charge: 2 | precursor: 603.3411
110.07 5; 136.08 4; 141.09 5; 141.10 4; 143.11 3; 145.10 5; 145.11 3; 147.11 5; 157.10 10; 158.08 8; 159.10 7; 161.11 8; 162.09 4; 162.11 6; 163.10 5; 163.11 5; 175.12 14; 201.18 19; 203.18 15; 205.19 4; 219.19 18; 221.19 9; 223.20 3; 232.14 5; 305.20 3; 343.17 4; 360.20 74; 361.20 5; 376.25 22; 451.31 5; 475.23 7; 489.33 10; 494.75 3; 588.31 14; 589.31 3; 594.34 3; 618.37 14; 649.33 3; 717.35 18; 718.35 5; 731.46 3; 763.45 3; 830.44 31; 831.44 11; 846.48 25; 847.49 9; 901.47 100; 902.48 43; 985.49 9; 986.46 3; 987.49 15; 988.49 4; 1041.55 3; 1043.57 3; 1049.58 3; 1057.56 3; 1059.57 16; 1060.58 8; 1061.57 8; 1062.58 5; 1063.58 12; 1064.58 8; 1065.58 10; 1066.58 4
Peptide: no confident match
Measured neutral mass: 1204.668 Da

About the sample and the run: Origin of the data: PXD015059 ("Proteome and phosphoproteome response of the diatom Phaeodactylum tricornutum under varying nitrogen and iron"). Sample species: Phaeodactylum tricornutum. The sample: material: cells; fraction: fraction 1. Mass spectrometer: LTQ Orbitrap Velos. Fragment m/z values are accurate only to about 0.5.